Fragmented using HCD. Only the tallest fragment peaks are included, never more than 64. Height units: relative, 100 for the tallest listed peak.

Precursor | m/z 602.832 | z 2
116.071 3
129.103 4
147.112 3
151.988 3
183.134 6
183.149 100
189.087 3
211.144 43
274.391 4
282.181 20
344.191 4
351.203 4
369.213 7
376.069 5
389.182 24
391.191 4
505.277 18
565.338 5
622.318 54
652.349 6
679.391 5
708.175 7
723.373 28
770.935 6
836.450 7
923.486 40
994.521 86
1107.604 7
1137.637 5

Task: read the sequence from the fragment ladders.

The precursor is at m/z 602.832, its charge is 2+, and its neutral mass is 1203.649 Da.

y series | from C-terminus | start H2O + H+ (19.018):
y1 147.112: +128.094 = K
y ion 622.318: +475.206 = an unassigned stretch
y ion 723.373: +101.055 = T
y ion 836.450: +113.077 = L/I
y ion 923.486: +87.036 = S
y ion 994.521: +71.035 = A
y ion 1107.604: +113.083 = L/I
End of the y ladder to MH+: 97.05 = P

Series: b; read from: N-terminus; start: a proton (1.007):
b2 211.144: +210.137 = a gap that could be L/I + P
b3 282.181: +71.037 = A
b4 369.213: +87.032 = S

Result: PLASLT<475.206>K, incomplete where a mass is shown. I and L are not distinguished.

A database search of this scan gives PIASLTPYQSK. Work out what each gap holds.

- PYQS: calculated 475.207, observed 475.206
Total: 1203.650 Da calculated, 1203.649 Da from the precursor.

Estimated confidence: 0.99
Peaks accounted for: y1-H2O (129.103) | y1 (147.112) | a2 (183.149) | b2 (211.144) | b3 (282.181) | y3-H2O (344.191) | b4-H2O (351.203) | b4 (369.213) | int(PYQ) (389.182) | b6-H2O (565.338) | y5 (622.318) | y6 (723.373) | y7 (836.450) | y8 (923.486) | y9 (994.521) | y10 (1107.604)